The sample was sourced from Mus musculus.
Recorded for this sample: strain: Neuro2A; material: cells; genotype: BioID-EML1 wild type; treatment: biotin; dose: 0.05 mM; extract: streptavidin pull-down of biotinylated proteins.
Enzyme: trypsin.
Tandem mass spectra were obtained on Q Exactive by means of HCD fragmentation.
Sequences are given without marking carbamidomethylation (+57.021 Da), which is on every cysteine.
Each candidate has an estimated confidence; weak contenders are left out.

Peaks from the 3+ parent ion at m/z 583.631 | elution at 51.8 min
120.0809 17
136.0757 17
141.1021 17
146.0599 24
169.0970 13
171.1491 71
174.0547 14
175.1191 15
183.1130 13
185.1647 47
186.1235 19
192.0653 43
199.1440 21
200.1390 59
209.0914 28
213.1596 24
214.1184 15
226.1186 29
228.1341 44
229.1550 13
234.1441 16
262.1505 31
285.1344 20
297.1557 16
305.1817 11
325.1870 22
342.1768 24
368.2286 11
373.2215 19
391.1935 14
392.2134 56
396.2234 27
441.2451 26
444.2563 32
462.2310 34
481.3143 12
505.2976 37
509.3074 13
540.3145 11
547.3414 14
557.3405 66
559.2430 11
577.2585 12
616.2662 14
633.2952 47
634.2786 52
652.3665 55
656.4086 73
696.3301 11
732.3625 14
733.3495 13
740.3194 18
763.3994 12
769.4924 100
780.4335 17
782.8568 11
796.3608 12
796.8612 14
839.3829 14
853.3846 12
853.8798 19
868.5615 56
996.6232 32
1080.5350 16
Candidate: NINVVEGNEQFISASK
Confidence in the match: firm, 99%
Next best: n/a
Modifications: none
Calculated mass: 1747.8741 Da
Cleavages seen: 10 of 15
Protein match: Serine protease 1 (PRSS1, P00760)
Location: 77-92
Species: Bos taurus
Measured neutral mass: 1747.871 Da
Cleavage: one end was not made by the enzyme
Explained peaks: immonium F = 120.0809, a2 = 200.1390, b2 = 228.1341, y2 = 234.1441, y3 = 305.1817, b3 = 342.1768, y4 = 392.2134, b4 = 441.2451, y5 = 505.2976, b5 = 540.3145, y6 = 652.3665, y7-NH3 = 763.3994, y10 = 1080.5350